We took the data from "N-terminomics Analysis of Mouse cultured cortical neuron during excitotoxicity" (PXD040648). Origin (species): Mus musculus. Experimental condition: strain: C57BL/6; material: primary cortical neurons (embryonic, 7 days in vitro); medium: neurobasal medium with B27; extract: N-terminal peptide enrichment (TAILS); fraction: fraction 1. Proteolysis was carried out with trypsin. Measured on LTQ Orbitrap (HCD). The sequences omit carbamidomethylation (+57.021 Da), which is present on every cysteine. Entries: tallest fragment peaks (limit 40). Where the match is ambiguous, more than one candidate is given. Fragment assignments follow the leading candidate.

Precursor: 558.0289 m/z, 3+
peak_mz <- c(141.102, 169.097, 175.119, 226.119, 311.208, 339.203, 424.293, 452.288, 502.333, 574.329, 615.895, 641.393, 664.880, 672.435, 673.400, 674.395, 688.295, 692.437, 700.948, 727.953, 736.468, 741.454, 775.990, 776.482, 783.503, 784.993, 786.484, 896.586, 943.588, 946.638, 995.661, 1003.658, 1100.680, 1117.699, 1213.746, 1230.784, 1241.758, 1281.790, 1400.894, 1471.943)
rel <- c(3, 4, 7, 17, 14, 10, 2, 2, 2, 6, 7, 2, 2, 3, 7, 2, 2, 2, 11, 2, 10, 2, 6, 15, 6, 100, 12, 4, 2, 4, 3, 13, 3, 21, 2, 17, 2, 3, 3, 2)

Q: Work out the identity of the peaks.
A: 141.102 int(PA-CO) | 169.097 int(PA) | 175.119 y1 | 226.119 int(PAG) | 339.203 int(PAGI) | 452.288 int(PAGIL) | 502.333 y9++ | 574.329 y5 | 615.895 y11++ | 672.435 y12++ | 673.400 y6 | 692.437 y13-NH3++ | 700.948 y13++ | 727.953 y14-NH3++ | 736.468 y14++ | 775.990 y15-H2O++ | 776.482 y15-NH3++ | 784.993 y15++ | 786.484 y7 | 946.638 y8 | 1003.658 y9 | 1100.680 y10-NH3 | 1117.699 y10 | 1230.784 y11 | 1400.894 y13

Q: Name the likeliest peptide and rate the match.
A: {"(+32.06)-APAGILNGK(+32.06)LVSAQIR": "very likely, 90%"}

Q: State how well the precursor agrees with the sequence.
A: Computed m/z 558.0288, giving +0.1 ppm error.

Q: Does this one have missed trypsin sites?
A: None.

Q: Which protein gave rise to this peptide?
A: C-1-tetrahydrofolate synthase, cytoplasmic (Mthfd1, Q922D8), residues 2 to 17.